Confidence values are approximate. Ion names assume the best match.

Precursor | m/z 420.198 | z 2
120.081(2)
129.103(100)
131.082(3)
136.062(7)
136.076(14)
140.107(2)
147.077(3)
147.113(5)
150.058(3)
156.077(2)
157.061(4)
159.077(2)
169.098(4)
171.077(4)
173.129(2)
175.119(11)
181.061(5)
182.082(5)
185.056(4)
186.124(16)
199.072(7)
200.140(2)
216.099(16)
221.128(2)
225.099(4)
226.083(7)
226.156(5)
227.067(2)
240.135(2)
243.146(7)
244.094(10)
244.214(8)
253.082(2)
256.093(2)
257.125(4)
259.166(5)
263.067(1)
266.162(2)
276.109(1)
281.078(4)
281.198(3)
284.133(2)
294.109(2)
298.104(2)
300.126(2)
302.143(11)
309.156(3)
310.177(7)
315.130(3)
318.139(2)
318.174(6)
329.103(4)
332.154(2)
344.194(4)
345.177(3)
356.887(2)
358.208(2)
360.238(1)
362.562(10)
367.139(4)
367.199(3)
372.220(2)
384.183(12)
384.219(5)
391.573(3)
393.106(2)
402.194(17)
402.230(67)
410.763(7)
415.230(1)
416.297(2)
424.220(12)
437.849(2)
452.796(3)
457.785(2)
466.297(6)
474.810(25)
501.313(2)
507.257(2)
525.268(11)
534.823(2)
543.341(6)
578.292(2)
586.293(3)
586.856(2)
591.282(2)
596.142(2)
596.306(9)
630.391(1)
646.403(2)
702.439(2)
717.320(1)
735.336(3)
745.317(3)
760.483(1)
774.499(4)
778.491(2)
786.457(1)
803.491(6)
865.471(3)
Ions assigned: 136.076 [Y immonium], 182.082 [y1+], 216.099 [a2+], 226.083 [b2-H2O+], 227.067 [b2-NH3+], 244.094 [b2+], 298.104 [b3-NH3+], 310.177 [y2+], 315.130 [b3+], 367.199 [y3+], 424.220 [y4+], 507.257 [y5-H2O+], 525.268 [y5+], 578.292 [y6-H2O+], 596.306 [y6+]
Leading candidate: NEATGGKY
P(correct): 0.99
Cleavages seen: 6 of 7

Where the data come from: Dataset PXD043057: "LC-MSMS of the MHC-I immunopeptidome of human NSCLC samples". Organism: Homo sapiens. Conditions of this sample: material: lung tumor tissue; clinical group: non-small cell lung carcinoma; extract: MHC class I immunoprecipitation (W6/32), eluted peptides. Protease: none. These spectra were measured on orbitrap.